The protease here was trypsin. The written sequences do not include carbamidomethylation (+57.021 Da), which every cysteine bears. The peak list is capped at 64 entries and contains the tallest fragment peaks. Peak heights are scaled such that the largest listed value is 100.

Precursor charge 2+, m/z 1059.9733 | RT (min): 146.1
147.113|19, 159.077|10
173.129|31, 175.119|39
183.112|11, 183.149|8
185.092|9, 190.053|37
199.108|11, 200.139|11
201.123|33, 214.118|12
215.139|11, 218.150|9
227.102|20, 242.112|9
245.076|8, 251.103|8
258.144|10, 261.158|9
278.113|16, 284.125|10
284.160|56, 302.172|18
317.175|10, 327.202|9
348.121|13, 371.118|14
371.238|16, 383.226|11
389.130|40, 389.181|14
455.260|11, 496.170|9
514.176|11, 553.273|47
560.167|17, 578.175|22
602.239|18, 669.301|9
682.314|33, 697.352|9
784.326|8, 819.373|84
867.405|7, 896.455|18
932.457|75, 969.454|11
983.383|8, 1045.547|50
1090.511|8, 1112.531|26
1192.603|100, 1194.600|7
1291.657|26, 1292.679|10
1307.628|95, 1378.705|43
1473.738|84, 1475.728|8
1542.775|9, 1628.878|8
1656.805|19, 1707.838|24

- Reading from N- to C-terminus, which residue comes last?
  R = arginine.

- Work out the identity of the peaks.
  159.077  internal GT
175.119  y(1)
190.053  b(1)
251.103  internal YS
261.158  internal FL
284.125  b(3)-CH4SO
348.121  b(3)
389.130  internal GTDD
514.176  b(5)-CH4SO
553.273  y(5)
560.167  b(5)-H2O
578.175  b(5)
682.314  y(6)
819.373  y(7)
932.457  y(8)
1045.547  y(9)
1192.603  y(10)
1291.657  y(11)
1378.705  y(12)
1656.805  y(14)

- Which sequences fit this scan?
  (ac)-M(ox)GTDDYSVFLLHEGSYAR
ID confidence: almost certain, 99%